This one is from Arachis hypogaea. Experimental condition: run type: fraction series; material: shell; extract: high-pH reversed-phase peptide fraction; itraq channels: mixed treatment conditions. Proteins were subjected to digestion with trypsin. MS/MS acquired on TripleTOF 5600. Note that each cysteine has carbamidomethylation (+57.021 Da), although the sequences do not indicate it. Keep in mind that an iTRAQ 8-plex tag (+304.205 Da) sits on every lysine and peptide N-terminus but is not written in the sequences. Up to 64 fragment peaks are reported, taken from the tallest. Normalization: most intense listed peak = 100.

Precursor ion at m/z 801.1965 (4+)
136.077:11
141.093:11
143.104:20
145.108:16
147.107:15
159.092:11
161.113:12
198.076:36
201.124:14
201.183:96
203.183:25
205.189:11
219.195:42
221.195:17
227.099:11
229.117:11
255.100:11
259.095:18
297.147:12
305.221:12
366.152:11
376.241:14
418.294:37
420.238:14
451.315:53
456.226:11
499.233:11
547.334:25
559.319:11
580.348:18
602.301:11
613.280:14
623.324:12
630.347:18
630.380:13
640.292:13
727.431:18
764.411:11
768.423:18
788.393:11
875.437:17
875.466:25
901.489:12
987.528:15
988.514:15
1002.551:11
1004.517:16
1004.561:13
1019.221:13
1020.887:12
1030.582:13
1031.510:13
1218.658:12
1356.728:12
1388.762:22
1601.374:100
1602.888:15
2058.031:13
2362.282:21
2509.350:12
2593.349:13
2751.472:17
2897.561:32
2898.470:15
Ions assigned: y1 +K 451.32; b1 +L 418.29; b2 +E 547.33; b6 1004.52; b7++ +I 559.32; b8 +T 1218.66; b10 +LG 1388.76; b11++ +F 768.42; b13++ +VD 875.47; b18 2362.28; b19 +F 2509.35; b21 +IE 2751.47; prec++ 1601.37
Peptide candidates:
1. LEGERDITLGFVDLLRDDFIEK	0.99
Mods: only the fixed ones; Elemental formula: C130[13C]14H233N35[15N]2O44; Theoretical neutral mass: 3200.7543 Da; Mass error: +0.8 ppm; Matched intensity: 30%; Bond coverage: 11 of 21; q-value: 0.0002; Residues whose order the peaks leave open: G3-D6, L9-G10, V12-D13, L14-D18, I20-E21